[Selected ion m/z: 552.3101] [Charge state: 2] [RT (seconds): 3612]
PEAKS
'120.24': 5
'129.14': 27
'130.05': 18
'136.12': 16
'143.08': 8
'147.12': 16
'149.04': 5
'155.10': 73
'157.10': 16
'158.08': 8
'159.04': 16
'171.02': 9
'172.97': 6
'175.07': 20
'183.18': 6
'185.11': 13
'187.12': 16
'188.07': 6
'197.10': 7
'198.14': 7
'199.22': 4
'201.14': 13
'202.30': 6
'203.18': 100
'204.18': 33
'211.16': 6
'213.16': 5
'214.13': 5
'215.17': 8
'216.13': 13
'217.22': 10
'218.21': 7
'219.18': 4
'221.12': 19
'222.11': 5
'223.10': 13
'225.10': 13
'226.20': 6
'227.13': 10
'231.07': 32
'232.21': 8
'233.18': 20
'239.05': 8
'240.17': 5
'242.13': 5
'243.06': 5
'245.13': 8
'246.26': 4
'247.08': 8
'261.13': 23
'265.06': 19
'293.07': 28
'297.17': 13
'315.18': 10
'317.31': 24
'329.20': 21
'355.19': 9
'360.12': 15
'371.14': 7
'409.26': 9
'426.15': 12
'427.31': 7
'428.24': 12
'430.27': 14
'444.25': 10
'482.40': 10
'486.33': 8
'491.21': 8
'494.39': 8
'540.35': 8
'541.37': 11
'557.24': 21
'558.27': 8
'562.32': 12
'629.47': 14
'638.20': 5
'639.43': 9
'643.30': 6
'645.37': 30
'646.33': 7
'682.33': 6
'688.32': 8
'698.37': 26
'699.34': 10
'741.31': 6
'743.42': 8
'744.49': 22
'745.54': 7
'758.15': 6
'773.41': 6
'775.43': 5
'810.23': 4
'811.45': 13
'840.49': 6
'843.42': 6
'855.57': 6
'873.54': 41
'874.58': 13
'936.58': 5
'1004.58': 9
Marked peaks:
y1 +K: 147.12
y2 +G: 204.18
y3 +I: 317.31
y4 +L: 430.27
y6 +SQ: 645.37
y7 +V: 744.49
y8 +E: 873.54
y9 +M: 1004.58
b2 +VM: 231.07
b3 +E: 360.12
y1-18: 129.14
y2-17: 187.12
y5-17: 541.37
y8-18: 855.57
b2-18: 213.16
a2: 203.18
y7+i: 745.54
y8+i: 874.58
ID: VMEVSQLIGK
Probability: 0.99
Chemical formula: C48H86N12O15S
Precursor error: +0.0 ppm
Neutral mass: 1102.606 Da

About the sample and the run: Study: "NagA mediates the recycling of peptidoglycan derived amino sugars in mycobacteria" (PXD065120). Organism of origin: Mycolicibacterium smegmatis. Conditions of this sample: material: whole cells; medium: Middlebrook 7H9; time: mid-exponential phase (OD600 0.8); genotype: wild type. Digested with trypsin. The mass spectrometer used for acquisition was Orbitrap Fusion. Fragments were measured at unit resolution, so match them within 0.5 m/z.